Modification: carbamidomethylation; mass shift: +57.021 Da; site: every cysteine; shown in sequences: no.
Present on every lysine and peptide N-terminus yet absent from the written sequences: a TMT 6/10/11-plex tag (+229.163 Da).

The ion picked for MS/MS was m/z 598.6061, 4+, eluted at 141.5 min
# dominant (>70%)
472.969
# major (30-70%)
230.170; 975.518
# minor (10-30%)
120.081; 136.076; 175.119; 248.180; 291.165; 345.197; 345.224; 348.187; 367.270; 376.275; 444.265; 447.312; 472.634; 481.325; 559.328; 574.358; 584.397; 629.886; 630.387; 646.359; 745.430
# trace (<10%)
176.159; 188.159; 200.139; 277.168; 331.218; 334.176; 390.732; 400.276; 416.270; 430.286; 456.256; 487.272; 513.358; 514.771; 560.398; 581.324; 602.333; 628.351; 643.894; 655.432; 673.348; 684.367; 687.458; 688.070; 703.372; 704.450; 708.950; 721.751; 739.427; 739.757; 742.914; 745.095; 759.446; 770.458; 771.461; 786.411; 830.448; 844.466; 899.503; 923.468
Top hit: TVESITDIRADIDKK
Est. probability: 0.99
Chemical formula: C96[13C]12H186N23[15N]3O33 | Share of listed intensity explained: 44% | Bonds covered: 10 of 14 | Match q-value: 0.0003 | Source protein: Lysosome-associated membrane glycoprotein 1 (LAMP1, P11279) | Protein positions: 138-152
Fragment matches:
| m/z | ion |
|---|---|
| 376.28 | y1 |
| 367.27 | y2++ |
| 481.33 | y4++ |
| 574.36 | y6++ |
| 708.95 | y8++ |
| 472.97 | y8+++ |
| 331.22 | b1 |
| 430.29 | b2 |
| 559.33 | b3 |
| 646.36 | b4 |
| 759.45 | b5 |
| 975.52 | b7 |
| 416.27 | y3-NH3++ |
| 643.89 | y7-NH3++ |
| 628.35 | b4-H2O |
| 456.26 | int. DIRA |
| 230.17 | tag ion |

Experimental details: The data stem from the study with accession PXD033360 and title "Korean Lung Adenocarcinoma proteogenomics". The origin of the sample is Homo sapiens. Conditions of this sample: material: lung tissue; clinical group: never-smoker lung adenocarcinoma without EGFR or ALK alteration; extract: tryptic peptides, high-pH reversed-phase fraction, global proteome; fraction: 21. Proteins were cut into peptides with trypsin. Instrument: Q Exactive; fragmentation: HCD.